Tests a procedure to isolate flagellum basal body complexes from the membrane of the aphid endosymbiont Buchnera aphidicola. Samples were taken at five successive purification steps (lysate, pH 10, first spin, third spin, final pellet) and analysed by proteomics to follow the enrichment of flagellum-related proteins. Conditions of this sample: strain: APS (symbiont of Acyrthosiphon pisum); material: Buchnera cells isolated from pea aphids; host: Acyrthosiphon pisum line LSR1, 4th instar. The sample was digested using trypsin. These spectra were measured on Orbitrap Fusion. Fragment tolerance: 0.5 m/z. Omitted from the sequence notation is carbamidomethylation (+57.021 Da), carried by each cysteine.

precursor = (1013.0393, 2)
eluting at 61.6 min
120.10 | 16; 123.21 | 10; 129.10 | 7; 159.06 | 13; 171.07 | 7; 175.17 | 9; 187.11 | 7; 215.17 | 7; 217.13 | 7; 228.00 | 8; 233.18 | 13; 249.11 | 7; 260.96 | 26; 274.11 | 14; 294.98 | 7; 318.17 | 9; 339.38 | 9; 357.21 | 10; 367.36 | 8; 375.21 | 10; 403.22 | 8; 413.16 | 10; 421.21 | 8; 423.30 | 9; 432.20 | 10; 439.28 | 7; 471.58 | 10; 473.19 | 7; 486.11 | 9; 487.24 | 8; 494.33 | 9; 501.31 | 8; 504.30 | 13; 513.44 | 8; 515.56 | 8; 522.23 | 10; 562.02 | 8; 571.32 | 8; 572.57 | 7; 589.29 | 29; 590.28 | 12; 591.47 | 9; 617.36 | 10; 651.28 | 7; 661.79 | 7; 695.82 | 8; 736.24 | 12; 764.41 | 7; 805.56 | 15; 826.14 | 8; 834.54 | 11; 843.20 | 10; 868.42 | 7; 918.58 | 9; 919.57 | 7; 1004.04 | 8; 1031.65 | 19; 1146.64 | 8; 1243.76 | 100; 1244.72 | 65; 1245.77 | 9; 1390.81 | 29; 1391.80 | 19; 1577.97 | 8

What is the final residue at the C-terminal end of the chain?
R = arginine.

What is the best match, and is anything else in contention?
{"IFTSWFPDLITDTLVTR": "99%"}

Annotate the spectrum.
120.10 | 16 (imm F); 123.21 | 10 (n/a); 129.10 | 7 (n/a); 159.06 | 13 (imm W); 171.07 | 7 (n/a); 175.17 | 9 (y1); 187.11 | 7 (n/a); 215.17 | 7 (n/a); 217.13 | 7 (n/a); 228.00 | 8 (n/a); 233.18 | 13 (a2); 249.11 | 7 (n/a); 260.96 | 26 (b2); 274.11 | 14 (n/a); 294.98 | 7 (n/a); 318.17 | 9 (n/a); 339.38 | 9 (n/a); 357.21 | 10 (y3-H2O); 367.36 | 8 (n/a); 375.21 | 10 (y3); 403.22 | 8 (n/a); 413.16 | 10 (n/a); 421.21 | 8 (a4); 423.30 | 9 (n/a); 432.20 | 10 (n/a); 439.28 | 7 (n/a); 471.58 | 10 (n/a); 473.19 | 7 (n/a); 486.11 | 9 (n/a); 487.24 | 8 (n/a); 494.33 | 9 (n/a); 501.31 | 8 (n/a); 504.30 | 13 (n/a); 513.44 | 8 (n/a); 515.56 | 8 (n/a); 522.23 | 10 (n/a); 562.02 | 8 (n/a); 571.32 | 8 (y5-H2O); 572.57 | 7 (y5-NH3); 589.29 | 29 (y5); 590.28 | 12 (y5 13C); 591.47 | 9 (n/a); 617.36 | 10 (b5-H2O); 651.28 | 7 (n/a); 661.79 | 7 (n/a); 695.82 | 8 (y12++); 736.24 | 12 (n/a); 764.41 | 7 (b6-H2O); 805.56 | 15 (y7); 826.14 | 8 (n/a); 834.54 | 11 (n/a); 843.20 | 10 (n/a); 868.42 | 7 (n/a); 918.58 | 9 (y8); 919.57 | 7 (n/a); 1004.04 | 8 (precursor-H2O++); 1031.65 | 19 (y9); 1146.64 | 8 (y10); 1243.76 | 100 (y11); 1244.72 | 65 (y11 13C); 1245.77 | 9 (n/a); 1390.81 | 29 (y12); 1391.80 | 19 (y12 13C); 1577.97 | 8 (n/a)

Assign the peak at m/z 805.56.
Peak at m/z 805.56, assigned y7: the last 7 residues (TDTLVTR), charge 1+.

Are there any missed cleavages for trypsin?
Zero.